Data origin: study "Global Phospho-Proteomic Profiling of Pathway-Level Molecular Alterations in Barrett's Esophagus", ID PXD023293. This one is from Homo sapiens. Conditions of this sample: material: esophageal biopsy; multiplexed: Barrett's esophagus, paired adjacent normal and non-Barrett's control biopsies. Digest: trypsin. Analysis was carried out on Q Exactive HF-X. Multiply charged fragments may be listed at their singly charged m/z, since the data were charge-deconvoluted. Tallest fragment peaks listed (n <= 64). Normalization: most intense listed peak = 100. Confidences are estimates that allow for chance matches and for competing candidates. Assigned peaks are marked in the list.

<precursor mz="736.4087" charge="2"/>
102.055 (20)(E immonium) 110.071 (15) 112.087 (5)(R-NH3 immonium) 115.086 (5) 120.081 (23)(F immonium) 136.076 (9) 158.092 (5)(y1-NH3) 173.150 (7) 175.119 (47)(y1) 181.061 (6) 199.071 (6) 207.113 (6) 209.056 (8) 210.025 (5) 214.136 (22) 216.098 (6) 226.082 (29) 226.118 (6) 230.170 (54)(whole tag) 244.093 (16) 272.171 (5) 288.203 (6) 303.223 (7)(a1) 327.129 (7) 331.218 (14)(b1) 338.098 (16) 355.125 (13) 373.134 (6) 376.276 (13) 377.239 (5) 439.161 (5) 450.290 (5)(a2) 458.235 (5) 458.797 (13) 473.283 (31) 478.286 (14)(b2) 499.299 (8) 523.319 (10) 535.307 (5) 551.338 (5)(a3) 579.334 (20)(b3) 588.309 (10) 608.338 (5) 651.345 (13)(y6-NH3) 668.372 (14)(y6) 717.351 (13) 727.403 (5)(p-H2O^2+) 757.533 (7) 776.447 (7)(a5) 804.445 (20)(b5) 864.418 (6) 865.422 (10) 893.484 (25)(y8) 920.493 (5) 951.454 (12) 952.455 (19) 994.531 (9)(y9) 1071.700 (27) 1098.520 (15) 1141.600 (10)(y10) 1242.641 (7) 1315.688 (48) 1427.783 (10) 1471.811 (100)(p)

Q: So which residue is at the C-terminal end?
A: R = arginine.

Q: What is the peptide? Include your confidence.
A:
#1 (tmt)-TFTPQPPGLER, very high

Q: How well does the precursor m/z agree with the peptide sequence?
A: Error in ppm: -0.4 (calculated m/z 736.4090).

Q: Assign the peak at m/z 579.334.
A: m/z 579.334 is identified as b3, representing the first 3 residues (TFT), charge 1+.